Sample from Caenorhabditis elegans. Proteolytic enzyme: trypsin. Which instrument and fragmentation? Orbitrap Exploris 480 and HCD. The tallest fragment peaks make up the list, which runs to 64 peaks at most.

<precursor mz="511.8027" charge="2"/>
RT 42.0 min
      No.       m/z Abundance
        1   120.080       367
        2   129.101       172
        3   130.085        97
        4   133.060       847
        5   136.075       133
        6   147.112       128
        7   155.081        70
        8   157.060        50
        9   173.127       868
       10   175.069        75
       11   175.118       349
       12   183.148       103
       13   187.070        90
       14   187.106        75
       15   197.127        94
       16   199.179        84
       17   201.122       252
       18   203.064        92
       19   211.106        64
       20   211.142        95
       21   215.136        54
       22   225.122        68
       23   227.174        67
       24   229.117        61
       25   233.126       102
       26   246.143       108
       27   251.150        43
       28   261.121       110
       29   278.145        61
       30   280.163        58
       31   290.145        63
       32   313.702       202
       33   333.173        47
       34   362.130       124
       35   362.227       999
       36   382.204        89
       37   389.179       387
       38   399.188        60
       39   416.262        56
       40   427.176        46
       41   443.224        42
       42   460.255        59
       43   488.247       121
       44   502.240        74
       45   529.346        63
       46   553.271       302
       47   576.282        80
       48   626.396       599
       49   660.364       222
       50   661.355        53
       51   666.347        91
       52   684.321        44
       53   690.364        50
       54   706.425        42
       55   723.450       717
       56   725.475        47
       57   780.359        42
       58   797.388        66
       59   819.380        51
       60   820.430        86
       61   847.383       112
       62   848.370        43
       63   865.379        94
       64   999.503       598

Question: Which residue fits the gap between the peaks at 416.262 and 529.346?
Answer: The gap comes to 113.084. The residue that fits is leucine or isoleucine (L/I), residue mass 113.084.

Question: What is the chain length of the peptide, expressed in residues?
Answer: 9 residues long.

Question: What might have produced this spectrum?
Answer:
* ADLPPLLQR	99%

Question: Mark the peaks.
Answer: 175.118 [y1] | 416.262 [y3] | 529.346 [y4] | 626.396 [y5] | 313.702 [y5^2] | 723.450 [y6] | 362.227 [y6^2] | 187.070 [b2] | 706.425 [y6-17]

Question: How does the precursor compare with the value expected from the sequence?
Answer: The calculated m/z is 511.8033, so the error is -1.2 ppm.

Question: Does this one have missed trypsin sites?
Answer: No.

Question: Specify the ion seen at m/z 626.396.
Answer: m/z 626.396 is due to y5, that is, the last 5 residues (PLLQR), charge 1+.

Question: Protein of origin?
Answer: RNA cytidine acetyltransferase (nath-10, O01757), residues 687 to 695.